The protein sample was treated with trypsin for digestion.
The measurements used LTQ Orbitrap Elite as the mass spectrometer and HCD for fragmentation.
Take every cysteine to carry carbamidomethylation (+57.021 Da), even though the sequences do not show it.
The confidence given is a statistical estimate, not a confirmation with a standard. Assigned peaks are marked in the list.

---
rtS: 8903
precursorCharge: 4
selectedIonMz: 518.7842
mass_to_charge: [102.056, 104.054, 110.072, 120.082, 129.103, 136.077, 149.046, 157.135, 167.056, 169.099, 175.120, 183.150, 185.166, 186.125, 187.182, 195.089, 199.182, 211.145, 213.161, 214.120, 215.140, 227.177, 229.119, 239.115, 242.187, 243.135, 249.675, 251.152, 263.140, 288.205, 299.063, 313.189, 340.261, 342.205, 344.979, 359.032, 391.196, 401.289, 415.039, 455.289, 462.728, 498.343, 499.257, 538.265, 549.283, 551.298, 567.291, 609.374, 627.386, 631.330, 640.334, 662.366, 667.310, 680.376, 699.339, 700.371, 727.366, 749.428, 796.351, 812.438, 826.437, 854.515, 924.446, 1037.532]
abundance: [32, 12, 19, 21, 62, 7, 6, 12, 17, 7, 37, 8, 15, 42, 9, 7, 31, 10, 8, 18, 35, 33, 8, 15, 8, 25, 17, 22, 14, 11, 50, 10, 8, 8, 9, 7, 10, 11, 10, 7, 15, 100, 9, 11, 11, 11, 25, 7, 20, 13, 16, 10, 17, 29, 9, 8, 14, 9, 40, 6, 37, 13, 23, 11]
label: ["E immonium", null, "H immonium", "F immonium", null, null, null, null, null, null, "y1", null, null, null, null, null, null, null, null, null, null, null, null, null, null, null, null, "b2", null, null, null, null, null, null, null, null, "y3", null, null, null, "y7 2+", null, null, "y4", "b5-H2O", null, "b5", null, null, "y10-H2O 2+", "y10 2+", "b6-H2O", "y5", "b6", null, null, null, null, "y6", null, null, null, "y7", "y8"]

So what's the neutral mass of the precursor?
It comes to 2071.108 Da, via (m/z − 1.00728) × 4.

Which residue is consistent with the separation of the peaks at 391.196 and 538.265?
They sit 147.069 apart, and that matches phenylalanine (F) (residue mass 147.068).

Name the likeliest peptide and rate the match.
{"LHTTNLIELLKEEFSER": "99%"}
Likely co-fragmented peptide: ILIVEMGGLEPLIR [z=3] - b2 227.177, y2 288.205, b3 340.261, y3 401.289, y4 498.343, y5 627.386, y8 854.515